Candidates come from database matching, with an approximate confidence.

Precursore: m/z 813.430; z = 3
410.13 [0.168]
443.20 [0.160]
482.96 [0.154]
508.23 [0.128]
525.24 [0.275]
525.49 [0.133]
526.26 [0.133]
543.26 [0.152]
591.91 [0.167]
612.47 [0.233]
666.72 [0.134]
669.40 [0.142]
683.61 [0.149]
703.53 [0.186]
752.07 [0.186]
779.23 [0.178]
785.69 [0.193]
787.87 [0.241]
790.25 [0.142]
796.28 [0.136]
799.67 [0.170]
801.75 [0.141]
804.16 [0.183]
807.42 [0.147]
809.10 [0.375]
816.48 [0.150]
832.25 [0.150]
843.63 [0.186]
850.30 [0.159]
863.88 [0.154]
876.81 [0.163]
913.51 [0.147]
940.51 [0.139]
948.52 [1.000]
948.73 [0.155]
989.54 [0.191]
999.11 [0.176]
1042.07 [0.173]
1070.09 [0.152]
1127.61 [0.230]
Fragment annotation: 525.24 [b6-H2O] | 543.26 [b6] | 807.42 [parent-H2O^3] | 948.52 [y17^2] | 989.54 [y18-NH3^2] | 1070.09 [y20^2]
Sequence: GQNGSVPNGQTPLKSRSAREEIL, 60% / other, 40%
Neutral mass: 2437.268 Da

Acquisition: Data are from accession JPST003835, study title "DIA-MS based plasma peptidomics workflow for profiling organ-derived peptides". The sample material stems from Mus musculus. Conditions of this sample: material: kidney; extract: endogenous peptide extract. Data were acquired on peptides that had not been treated with a protease. Instrument for these spectra: timsTOF HT.